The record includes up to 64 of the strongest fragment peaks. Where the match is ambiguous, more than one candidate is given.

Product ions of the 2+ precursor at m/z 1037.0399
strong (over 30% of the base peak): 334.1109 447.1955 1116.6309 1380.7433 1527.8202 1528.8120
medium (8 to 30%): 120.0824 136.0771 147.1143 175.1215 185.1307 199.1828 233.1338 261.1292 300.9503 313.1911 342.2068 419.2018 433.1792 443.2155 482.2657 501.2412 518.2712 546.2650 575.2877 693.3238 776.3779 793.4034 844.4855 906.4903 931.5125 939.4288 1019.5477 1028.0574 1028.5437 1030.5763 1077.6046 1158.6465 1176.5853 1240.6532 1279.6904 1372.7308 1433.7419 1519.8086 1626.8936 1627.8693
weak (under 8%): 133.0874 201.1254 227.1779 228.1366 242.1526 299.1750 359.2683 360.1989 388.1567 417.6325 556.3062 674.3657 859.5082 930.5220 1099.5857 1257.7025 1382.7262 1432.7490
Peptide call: GEM(ox)IVFTYPLIGNYGINR (99%)
Theoretical neutral mass: 2072.0401 Da | Share of listed intensity explained: 58% | Bond coverage: 9 of 17 | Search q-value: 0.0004 | Measured neutral mass: 2072.065 Da | Order not shown by the fragments: G1-M3, P9-L10, G12-N17
Annotation: imm. F 120.0824 | imm. Y 136.0771 | y1 175.1215 | int(LI-CO) 199.1828 | int(LI) 227.1779 | int(IN) 228.1366 | int(M(ox)I-CO) 233.1338 | int(M(ox)I) 261.1292 | b3 334.1109 | int(M(ox)IV) 360.1989 | a4 419.2018 | b4 447.1955 | b5-CH4SO 482.2657 | a5 518.2712 | b5 546.2650 | b7-H2O 776.3779 | y7 793.4034 | y8 906.4903 | y10 1116.6309 | y11 1279.6904 | y12 1380.7433 | b13-H2O 1433.7419 | y13 1527.8202 | y13 13C 1528.8120 | y14 1626.8936

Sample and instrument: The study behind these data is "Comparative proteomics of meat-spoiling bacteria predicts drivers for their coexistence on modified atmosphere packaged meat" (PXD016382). Sample details: material: bacterial cells; medium: meat simulation medium; time: exponential growth phase. Digestion enzyme: trypsin. Fragmentation by HCD; spectra measured on Q Exactive HF-X.